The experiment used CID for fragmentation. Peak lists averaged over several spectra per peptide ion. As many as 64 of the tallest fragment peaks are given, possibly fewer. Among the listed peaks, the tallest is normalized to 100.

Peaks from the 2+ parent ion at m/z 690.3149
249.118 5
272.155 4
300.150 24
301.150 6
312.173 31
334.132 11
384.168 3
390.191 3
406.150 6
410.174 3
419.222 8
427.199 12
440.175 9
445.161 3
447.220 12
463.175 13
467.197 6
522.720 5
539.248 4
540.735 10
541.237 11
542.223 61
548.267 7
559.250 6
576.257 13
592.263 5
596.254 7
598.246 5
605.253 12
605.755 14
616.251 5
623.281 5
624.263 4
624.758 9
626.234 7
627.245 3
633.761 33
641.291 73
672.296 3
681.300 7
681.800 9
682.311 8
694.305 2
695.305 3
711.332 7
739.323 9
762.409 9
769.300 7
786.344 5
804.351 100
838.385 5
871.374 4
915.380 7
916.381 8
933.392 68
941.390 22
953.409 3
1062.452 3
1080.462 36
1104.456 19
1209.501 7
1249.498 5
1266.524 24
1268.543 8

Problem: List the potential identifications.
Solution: {"IGEFEYVDDHR": "99%"}

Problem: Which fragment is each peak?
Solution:
312.17 → y2 +HR
427.20 → y3 +D
542.22 → y4 +D
641.29 → y5 +V
804.35 → y6 +Y
933.39 → y7 +E
467.20 → y7(2+)
1080.46 → y8 +F
540.74 → y8(2+)
1209.50 → y9 +E
605.25 → y9(2+)
1266.52 → y10 +G
633.76 → y10(2+)
300.15 → b3 +IGE
447.22 → b4 +F
576.26 → b5 +E
739.32 → b6 +Y
838.39 → b7 +V
953.41 → b8 +D
410.17 → y3-NH3
623.28 → y5-H2O
624.26 → y5-NH3
786.34 → y6-H2O
915.38 → y7-H2O
1062.45 → y8-H2O
596.25 → y9-H2O(2+)
1249.50 → y10-NH3
624.76 → y10-H2O(2+)
272.16 → a3
419.22 → a4
548.27 → a5
711.33 → a6
681.30 → p-H2O(2+)
334.13 → int. GEF
406.15 → int. EFE
440.18 → int. FEY
463.18 → int. GEFE
539.25 → int. FEYV
301.15 → b3 M+1
541.24 → y8(2+) M+1
605.76 → y9(2+) M+1
681.80 → p-H2O(2+) M+1
682.31 → p-H2O(2+) M+2
916.38 → y7-H2O M+1

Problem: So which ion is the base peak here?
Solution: The ion y6 gives the peak at m/z 804.351; it corresponds to the last 6 residues (YVDDHR), charge 1+.